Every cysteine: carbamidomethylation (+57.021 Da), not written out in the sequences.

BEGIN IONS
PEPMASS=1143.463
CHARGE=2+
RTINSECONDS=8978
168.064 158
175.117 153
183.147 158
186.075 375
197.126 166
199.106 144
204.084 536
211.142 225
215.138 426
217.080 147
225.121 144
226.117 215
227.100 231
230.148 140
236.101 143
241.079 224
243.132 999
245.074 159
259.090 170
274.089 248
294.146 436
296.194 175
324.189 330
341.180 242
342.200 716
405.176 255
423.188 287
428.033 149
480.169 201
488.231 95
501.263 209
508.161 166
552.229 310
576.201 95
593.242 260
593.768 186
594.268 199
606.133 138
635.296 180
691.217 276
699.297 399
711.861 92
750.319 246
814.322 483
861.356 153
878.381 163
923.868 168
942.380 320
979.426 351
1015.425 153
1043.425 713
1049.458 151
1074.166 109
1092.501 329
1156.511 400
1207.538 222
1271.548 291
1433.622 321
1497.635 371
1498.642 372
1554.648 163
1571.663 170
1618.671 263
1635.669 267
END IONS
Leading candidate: ELVLS(+79.97)S(+79.97)PEDLTQDFEEM(+15.99)K (99%)
Calculated mass: 2284.9099 Da
Stretches of unproven order: E1-L2, L4-S6, P7-E8, M17-K18
Labelled peaks:
199.11 → internal PE-CO
215.14 → a2
217.08 → internal ED-CO
225.12 → b2-H2O
227.10 → internal PE
230.15 → y2-CH4SO
241.08 → internal EE-H2O
243.13 → b2
245.07 → internal ED
259.09 → internal EE
294.15 → y2
324.19 → b3-H2O
342.20 → b3
405.18 → y3-H2O
423.19 → y3
488.23 → y4-CH4SO
552.23 → y4
635.30 → y5-CH4SO
699.30 → y5
814.32 → y6
878.38 → y7-CH4SO
923.87 → y15-H3PO4++
942.38 → y7
979.43 → y8-CH4SO
1043.43 → y8
1156.51 → y9
1207.54 → y10-CH4SO
1271.55 → y10
1497.64 → y12
1498.64 → y12 isotope

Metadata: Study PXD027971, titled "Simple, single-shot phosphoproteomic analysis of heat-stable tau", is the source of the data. Species listed for the study: Macaca mulatta and Rattus norvegicus. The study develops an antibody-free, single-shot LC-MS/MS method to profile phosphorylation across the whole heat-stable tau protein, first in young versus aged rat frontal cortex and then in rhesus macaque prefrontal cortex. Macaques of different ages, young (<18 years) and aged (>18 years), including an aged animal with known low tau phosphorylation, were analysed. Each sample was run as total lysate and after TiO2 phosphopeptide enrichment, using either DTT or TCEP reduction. Recorded for this sample: material: dorsolateral prefrontal cortex; time: 28.6 years of age; age group: aged; extract: heat-stable fraction, TiO2 phosphopeptide enrichment. Proteolysis: trypsin. The mass spectrometer was Q Exactive.